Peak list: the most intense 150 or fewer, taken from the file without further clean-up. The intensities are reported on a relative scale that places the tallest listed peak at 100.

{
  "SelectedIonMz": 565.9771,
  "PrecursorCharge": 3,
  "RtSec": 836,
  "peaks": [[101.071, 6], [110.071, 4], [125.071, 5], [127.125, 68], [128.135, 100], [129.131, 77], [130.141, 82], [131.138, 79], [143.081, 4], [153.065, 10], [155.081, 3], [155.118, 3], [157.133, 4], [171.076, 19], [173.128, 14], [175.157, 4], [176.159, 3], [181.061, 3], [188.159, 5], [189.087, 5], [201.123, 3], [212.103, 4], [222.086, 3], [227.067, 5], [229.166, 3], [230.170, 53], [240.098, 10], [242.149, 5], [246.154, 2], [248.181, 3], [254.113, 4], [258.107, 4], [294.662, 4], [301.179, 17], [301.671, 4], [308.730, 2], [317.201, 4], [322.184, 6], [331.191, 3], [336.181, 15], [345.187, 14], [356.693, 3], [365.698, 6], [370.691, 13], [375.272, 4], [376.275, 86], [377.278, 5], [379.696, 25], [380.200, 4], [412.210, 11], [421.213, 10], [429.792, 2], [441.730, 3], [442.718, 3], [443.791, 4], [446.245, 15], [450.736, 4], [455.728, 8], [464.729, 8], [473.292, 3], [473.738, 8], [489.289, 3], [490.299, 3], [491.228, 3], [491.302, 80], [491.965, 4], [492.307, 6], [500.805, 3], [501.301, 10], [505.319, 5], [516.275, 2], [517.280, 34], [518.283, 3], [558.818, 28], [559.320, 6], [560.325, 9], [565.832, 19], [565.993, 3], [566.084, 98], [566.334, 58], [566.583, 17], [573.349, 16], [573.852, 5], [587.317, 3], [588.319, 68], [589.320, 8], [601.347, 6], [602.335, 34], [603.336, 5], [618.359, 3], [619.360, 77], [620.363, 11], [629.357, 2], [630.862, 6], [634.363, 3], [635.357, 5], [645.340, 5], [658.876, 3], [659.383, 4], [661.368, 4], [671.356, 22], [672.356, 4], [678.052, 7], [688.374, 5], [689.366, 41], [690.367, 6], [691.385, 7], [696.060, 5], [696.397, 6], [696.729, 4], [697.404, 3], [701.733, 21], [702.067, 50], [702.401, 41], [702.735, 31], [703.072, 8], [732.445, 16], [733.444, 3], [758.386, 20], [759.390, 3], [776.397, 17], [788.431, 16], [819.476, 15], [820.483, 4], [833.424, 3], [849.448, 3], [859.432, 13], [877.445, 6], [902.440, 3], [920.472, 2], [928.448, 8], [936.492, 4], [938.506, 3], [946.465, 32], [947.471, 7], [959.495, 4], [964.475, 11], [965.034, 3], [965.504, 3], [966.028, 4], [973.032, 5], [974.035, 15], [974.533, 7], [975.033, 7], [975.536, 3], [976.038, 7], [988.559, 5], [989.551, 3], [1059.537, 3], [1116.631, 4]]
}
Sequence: [TMT6plex]-SEAATSTSLQDK[TMT6plex] [99%]
Matched intensity: 59%
Backbone bonds with an ion: 11 of 11
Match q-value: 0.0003
Order not fixed by the main ion series: none
Fragment annotation:
m/z 101.07: immonium Q
m/z 127.13: tag reporter
m/z 128.14: tag reporter
m/z 129.13: tag reporter
m/z 130.14: tag reporter
m/z 131.14: tag reporter
m/z 143.08: int. AA
m/z 171.08: int. TS-H2O
m/z 173.13: int. SL-CO
m/z 189.09: int. TS
m/z 201.12: int. SL
m/z 230.17: cleaved tag
m/z 242.15: int. LQ
m/z 246.15: y2^2
m/z 301.18: y3-H2O^2
m/z 301.67: y3-NH3^2
m/z 317.20: b1
m/z 376.28: y1
m/z 377.28: y1 M+1
m/z 446.25: b2
m/z 473.29: y2-H2O
m/z 489.29: a3
m/z 491.30: y2
m/z 492.31: y2 M+1
m/z 517.28: b3
m/z 518.28: b3 M+1
m/z 560.33: a4
m/z 588.32: b4
m/z 589.32: b4 M+1
m/z 601.35: y3-H2O
m/z 602.34: y3-NH3
m/z 603.34: y3-NH3 M+1
m/z 619.36: y3
m/z 620.36: y3 M+1
m/z 661.37: a5
m/z 671.36: b5-H2O
m/z 672.36: b5-H2O M+1
m/z 689.37: b5
m/z 690.37: b5 M+1
m/z 732.45: y4
m/z 733.44: y4 M+1
m/z 758.39: b6-H2O
m/z 759.39: b6-H2O M+1
m/z 776.40: b6
m/z 819.48: y5
m/z 820.48: y5 M+1
m/z 849.45: a7
m/z 859.43: b7-H2O
m/z 877.45: b7
m/z 946.47: b8-H2O
m/z 947.47: b8-H2O M+1
m/z 964.48: b8

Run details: Species sampled: Gallus gallus. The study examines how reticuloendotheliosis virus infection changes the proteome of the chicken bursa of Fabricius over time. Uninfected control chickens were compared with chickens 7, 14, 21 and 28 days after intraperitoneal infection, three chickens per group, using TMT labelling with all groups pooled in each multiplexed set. Conditions of this sample: strain: specific-pathogen-free chicken; material: bursa of Fabricius; fraction: 5. The proteins underwent trypsin digestion. Data were collected with HCD fragmentation on Q Exactive Plus.